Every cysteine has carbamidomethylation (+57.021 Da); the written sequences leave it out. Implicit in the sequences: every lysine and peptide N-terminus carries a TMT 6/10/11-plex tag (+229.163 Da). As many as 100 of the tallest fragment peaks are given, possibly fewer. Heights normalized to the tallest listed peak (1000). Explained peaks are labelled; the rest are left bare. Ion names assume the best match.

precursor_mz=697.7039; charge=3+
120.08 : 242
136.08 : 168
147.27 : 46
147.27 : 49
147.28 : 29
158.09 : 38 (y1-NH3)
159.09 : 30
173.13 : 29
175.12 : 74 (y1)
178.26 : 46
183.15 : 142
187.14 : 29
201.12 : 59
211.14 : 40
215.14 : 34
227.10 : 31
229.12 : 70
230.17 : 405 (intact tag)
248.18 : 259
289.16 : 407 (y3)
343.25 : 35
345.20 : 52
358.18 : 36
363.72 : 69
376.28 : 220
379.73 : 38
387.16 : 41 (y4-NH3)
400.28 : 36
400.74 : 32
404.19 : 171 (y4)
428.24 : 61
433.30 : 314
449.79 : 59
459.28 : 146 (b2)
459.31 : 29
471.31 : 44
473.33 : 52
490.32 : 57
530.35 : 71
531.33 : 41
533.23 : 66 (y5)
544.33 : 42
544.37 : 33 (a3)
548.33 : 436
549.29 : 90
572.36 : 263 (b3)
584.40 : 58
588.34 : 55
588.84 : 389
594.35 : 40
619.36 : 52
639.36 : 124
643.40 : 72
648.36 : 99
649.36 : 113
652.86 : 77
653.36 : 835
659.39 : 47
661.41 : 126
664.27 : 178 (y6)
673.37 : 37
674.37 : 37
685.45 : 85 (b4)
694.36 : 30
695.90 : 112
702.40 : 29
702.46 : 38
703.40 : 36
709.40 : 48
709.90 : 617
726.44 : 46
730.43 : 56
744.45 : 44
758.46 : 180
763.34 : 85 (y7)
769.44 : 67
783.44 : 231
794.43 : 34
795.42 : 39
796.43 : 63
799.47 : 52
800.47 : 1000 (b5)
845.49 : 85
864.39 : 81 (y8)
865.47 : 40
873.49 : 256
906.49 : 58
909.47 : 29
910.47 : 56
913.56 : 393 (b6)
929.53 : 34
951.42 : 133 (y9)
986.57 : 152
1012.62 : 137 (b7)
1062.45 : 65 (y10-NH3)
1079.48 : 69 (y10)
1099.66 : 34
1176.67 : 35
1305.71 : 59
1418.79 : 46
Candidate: TQLLDLVQSTVMEN(deam)GGR
ID confidence: firm
Mods: deamidation on N14 | Molecular formula: C85[13C]4H152N23[15N]O31S | Theoretical neutral mass: 2090.0881 Da | Error: +0.9 ppm | Matched intensity: 33% | Cleavages seen: 14 of 16 | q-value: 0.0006

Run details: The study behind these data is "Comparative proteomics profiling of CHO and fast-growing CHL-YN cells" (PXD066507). The analysed material came from Cricetulus griseus. The sample: tmt channels: CHO-K1-IgG cells, CHL-YN-IgG cells, lung tissue (triplicates); fraction: 12. Digest: trypsin. Instrument and fragmentation method: Orbitrap Fusion Lumos, HCD.